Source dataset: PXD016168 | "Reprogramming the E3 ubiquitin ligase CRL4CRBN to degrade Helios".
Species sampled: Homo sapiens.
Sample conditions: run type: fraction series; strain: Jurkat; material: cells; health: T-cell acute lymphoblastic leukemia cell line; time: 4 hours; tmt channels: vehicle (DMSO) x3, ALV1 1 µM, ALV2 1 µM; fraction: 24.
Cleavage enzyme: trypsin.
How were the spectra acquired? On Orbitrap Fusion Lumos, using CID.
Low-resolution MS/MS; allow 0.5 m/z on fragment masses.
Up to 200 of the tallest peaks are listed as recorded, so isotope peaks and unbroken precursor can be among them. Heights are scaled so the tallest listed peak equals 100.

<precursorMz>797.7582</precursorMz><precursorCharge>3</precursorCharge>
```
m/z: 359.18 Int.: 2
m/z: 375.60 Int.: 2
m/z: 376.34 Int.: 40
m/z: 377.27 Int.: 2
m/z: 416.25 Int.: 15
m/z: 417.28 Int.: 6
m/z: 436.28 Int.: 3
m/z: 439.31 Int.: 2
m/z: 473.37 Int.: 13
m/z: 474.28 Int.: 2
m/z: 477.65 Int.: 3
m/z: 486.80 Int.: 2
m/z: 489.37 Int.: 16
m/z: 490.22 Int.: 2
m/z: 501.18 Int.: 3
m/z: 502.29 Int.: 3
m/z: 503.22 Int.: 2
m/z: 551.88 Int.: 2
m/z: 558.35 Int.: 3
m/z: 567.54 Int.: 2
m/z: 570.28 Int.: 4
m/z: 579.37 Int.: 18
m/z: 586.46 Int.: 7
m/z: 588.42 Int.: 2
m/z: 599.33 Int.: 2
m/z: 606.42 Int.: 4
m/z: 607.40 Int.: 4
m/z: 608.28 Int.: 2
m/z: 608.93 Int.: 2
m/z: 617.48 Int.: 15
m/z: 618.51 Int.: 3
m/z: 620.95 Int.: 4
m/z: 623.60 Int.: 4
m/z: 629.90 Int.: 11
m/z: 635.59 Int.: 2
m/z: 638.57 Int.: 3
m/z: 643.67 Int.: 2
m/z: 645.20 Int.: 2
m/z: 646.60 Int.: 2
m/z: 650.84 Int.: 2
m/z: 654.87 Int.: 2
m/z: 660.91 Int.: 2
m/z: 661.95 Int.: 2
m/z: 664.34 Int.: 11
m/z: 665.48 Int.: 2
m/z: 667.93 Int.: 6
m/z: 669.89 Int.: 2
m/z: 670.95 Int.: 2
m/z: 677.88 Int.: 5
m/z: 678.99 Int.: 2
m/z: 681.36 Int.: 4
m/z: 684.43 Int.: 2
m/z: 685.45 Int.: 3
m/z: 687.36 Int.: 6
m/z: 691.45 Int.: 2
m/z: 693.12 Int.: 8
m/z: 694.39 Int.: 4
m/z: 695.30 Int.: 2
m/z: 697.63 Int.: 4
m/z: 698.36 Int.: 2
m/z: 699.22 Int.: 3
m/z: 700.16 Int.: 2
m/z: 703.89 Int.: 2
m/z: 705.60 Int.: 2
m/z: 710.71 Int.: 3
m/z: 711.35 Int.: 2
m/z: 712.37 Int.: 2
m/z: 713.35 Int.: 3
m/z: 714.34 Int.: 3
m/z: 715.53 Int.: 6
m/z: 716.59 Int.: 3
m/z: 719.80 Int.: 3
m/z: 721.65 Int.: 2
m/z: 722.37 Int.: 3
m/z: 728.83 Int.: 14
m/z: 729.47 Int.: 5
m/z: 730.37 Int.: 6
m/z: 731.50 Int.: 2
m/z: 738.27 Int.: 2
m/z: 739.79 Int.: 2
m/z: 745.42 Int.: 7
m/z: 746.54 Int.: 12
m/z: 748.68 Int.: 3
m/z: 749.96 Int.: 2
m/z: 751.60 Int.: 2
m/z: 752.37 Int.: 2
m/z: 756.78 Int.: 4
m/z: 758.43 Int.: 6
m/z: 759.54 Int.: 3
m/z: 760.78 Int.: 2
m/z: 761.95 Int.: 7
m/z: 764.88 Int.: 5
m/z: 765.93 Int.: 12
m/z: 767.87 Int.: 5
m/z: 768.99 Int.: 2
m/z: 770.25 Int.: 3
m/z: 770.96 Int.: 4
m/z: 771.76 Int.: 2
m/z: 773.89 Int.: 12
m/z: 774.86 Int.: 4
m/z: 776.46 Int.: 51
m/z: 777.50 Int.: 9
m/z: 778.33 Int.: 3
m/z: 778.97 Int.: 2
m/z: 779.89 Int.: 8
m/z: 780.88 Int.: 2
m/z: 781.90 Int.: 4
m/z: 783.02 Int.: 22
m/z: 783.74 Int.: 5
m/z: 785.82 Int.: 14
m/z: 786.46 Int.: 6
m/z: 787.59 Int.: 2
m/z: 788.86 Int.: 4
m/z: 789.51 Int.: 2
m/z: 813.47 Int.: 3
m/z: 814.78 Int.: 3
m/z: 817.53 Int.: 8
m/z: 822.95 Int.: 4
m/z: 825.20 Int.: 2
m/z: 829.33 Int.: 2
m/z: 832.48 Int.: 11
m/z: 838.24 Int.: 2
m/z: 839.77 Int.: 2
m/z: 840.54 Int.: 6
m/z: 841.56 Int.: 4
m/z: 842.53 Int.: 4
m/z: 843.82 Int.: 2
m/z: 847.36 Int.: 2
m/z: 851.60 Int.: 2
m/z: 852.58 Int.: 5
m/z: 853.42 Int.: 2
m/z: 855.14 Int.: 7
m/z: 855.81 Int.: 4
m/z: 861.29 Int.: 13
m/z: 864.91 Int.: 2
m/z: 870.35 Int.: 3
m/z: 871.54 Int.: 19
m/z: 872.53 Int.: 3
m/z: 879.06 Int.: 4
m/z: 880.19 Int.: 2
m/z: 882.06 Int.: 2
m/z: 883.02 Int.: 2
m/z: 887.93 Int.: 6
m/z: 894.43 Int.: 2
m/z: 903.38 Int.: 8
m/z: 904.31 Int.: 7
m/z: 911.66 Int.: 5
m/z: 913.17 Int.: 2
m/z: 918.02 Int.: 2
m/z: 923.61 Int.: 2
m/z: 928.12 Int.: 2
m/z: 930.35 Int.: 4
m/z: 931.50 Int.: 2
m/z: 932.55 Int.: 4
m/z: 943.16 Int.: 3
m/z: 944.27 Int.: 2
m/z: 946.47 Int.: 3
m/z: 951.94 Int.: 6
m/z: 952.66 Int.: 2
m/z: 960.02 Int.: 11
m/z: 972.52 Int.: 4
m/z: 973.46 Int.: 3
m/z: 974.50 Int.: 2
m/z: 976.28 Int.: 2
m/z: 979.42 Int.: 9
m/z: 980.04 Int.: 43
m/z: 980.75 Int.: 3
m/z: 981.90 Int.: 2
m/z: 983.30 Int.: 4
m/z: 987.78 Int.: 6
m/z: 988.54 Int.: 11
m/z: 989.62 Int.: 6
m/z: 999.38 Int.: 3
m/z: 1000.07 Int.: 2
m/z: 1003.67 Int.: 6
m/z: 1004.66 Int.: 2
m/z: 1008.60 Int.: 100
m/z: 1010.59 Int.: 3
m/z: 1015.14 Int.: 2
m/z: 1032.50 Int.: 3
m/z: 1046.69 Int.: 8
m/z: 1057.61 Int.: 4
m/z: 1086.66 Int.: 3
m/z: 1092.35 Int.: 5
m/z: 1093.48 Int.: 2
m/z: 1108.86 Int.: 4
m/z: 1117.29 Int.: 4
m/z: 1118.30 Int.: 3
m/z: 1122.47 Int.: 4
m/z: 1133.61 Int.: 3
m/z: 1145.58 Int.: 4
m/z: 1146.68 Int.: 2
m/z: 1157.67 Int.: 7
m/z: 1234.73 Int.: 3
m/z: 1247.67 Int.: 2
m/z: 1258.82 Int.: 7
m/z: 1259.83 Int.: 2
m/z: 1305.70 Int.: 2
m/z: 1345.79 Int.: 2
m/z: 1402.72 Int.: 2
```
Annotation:
m/z 376.34: y1 +K[TMT6plex]
m/z 489.37: y2 +I
m/z 617.48: y3 +Q
m/z 746.54: y4 +E
m/z 932.55: y6 +S[Formyl]A
m/z 1046.69: y8 +GG
m/z 1133.61: y9 +S
m/z 1234.73: y10 +T
m/z 1305.70: y11 +A
m/z 758.43: b5
m/z 871.54: b6 +I
m/z 1086.66: b8 +TN
m/z 1157.67: b9 +A
m/z 579.37: b9(2+)
m/z 629.90: b10(2+) +T
m/z 1345.79: b11 +S
m/z 1008.60: b18(2+)
m/z 664.34: b11-H2O(2+)
m/z 693.12: b12-H2O(2+)
m/z 473.37: a3
m/z 377.27: y1+i
m/z 490.22: y2+i
m/z 618.51: y3+i
m/z 759.54: b5+i
m/z 872.53: b6+i
Peptide matches:
- [TMT6plex]-EAAWAITNATSGGS[Formyl]AEQIK[TMT6plex] - 85%
Mods: a TMT 6/10/11-plex tag on the N-terminus, formylation on S14 and a TMT 6/10/11-plex tag on K19 | Formula: C98[13C]8H169N25[15N]2O35 | Calculated monoisotopic mass: 2390.2483 Da | Cleavages seen: 11 of 18 | Source protein: Importin subunit alpha-5 (KPNA1, P52294) | Position in protein: 399-417 | Species: Homo sapiens